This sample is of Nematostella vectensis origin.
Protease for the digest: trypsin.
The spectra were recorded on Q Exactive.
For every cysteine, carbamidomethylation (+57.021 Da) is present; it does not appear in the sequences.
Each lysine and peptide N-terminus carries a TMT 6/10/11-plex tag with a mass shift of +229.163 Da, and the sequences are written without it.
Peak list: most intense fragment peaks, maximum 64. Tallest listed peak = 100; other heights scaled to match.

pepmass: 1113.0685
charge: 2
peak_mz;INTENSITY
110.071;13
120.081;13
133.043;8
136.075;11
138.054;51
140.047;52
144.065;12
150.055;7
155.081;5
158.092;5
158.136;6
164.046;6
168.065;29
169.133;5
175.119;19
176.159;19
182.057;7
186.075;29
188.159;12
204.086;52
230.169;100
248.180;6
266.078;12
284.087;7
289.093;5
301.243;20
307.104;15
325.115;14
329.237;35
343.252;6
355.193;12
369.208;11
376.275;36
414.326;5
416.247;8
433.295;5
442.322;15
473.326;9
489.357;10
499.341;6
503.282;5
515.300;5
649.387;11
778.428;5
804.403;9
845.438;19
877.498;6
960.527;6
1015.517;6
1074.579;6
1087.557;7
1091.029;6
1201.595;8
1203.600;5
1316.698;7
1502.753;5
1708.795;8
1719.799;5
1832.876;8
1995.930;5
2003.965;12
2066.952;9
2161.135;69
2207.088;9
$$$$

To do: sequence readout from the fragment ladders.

With a charge of 2+, the precursor at m/z 1113.0685 amounts to 2224.122 Da as a neutral molecule.

The y series is read from the C-terminus and starts from water plus a proton (19.018):
y1 376.275: +357.257 = K(+229.16)
y2 489.357: +113.082 = L/I
y3 649.387: +160.030 = C(+57.02)
y4 778.428: +129.041 = E
y5 877.498: +99.070 = V
Remaining mass between the last y ion and MH+: 1347.63 = unidentified residues

Take a proton (1.007) as the start and read the b series from the N-terminus:
b1 329.237: +328.230 = V with the terminal +229.16
b2 442.322: +113.085 = L/I
b3 499.341: +57.019 = G
b? 845.438: +346.097 = perhaps C(+57.02) + W (order unknown)
b? 1087.557: +242.119 = perhaps E + L/I, or N + Q (order unknown)
b? 1201.595: +114.038 = N

Across the two ladders, b 1201.595 to the complement of y 877.498: 147.04 = M(+15.99)

So far the sequence reads VLG<gap 346.097><gap 242.119>NM(+15.99)VECLK, with masses in place of the unread parts. Mass does not tell L from I, so L stands for either.

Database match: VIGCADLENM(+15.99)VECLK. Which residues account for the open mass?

- C(+57.02)AD: calculated 346.095, observed 346.097
- LE: calculated 242.127, observed 242.119
The whole peptide comes to 2224.131 Da, against 2224.122 measured.

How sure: almost certain
Peaks accounted for:
- 133.043: imm C(cam)
- 230.169: cleaved tag
- 289.093: internal GCA
- 301.243: a1
- 329.237: b1
- 376.275: y1
- 414.326: a2
- 442.322: b2
- 489.357: y2
- 499.341: b3
- 649.387: y3
- 778.428: y4
- 845.438: b6
- 877.498: y5
- 960.527: y6-CH4SO
- 1074.579: y7-CH4SO
- 1087.557: b8
- 1201.595: b9
- 1316.698: y9-CH4SO
- 1708.795: y12-H2O